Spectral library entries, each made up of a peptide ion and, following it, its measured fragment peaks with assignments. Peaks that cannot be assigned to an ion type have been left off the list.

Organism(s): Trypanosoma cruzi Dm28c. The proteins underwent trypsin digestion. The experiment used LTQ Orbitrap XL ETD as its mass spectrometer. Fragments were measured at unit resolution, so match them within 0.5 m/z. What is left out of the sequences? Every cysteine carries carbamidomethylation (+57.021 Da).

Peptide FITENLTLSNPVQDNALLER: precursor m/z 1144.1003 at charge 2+
(417.4,7) "y3"; (530.4,5) "y4"; (587.5,5) "b5-H2O"; (601.5,5) "y5"; (701.5,6) "b6-NH3"; (715.5,30) "y6";
(716.5,7) "y6 isotope"; (718.5,6) "b6"; (801.6,6) "b7-H2O"; (802.4,7) "b7-NH3"; (819.5,5) "b7"; (830.5,19) "y7";
(914.5,23) "b8-H2O"; (932.6,8) "b8"; (941.6,6) "y8-NH3"; (958.5,24) "y8"; (1001.5,7) "b9-H2O"; (1002.5,7) "b9-NH3";
(1019.6,8) "b9"; (1057.7,8) "y9"; (1116.6,6) "b10-NH3"; (1154.6,92) "y10"; (1155.6,28) "y10 isotope"; (1251.7,5) "y11-NH3";
(1268.6,65) "y11"; (1269.6,28) "y11 isotope"; (1337.7,8) "y12-H2O"; (1355.6,100) "y12"; (1356.6,50) "y12 isotope"; (1451.7,10) "y13-NH3";
(1468.7,28) "y13"; (1469.8,11) "y13 isotope"; (1569.8,32) "y14"; (1570.8,11) "y14 isotope"; (1572.8,7) "b14"; (1682.9,6) "y15";
(1757.8,6) "b16"; (1758.8,7) "b16 isotope"; (1797.0,7) "y16"; (1871.0,6) "b17"; (1966.0,5) "b18-H2O"; (1984.1,4) "b18"
Probability: 0.99

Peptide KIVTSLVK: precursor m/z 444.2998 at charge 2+
(129.1,10) "y1-H2O"; (147.1,4) "y1"; (225.1,7) "b2-NH3"; (242.2,3) "b2"; (246.2,2) "y2"; (547.4,16) "y5";
(548.4,5) "y5 isotope"; (625.4,4) "b6-NH3"; (628.5,3) "y6-H2O"; (642.5,6) "b6"; (643.5,2) "b6 isotope"; (646.4,100) "y6";
(647.4,30) "y6 isotope"; (724.5,3) "b7-NH3"; (725.5,1) "b7-NH3 isotope"; (741.4,10) "b7"; (759.5,65) "y7"; (760.5,22) "y7 isotope"
Probability: 0.99

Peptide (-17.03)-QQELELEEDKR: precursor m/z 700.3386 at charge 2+
(240.0,24) "b2"; (303.2,63) "y2"; (369.1,67) "b3"; (370.2,12) "b3 isotope"; (418.2,10) "y3"; (454.3,10) "a4";
(482.2,25) "b4"; (547.3,36) "y4"; (548.3,11) "y4 isotope"; (611.2,25) "b5"; (676.3,53) "y5"; (789.4,100) "y6";
(790.4,27) "y6 isotope"; (918.4,51) "y7"; (919.5,19) "y7 isotope"
Probability: 0.99

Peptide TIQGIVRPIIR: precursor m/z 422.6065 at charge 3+
(187.1,11) "a2"; (215.0,6) "b2"; (343.2,2) "b3"; (377.2,5) "y6 2+"; (462.4,17) "y8 2+"; (526.5,100) "y9 2+"
Probability: 0.99

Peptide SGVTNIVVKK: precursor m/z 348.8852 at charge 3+
(117.0,4) "a2"; (145.0,8) "b2"; (147.1,2) "y1"; (226.1,2) "b3-H2O"; (244.1,6) "b3"; (275.2,3) "y2";
(374.3,13) "y3"; (375.3,3) "y3 isotope"; (401.4,87) "y7 2+"; (450.9,100) "y8 2+"; (459.2,5) "b5"; (473.4,12) "y4";
(474.4,2) "y4 isotope"; (479.5,49) "y9 2+"; (572.3,5) "b6"
Probability: 0.99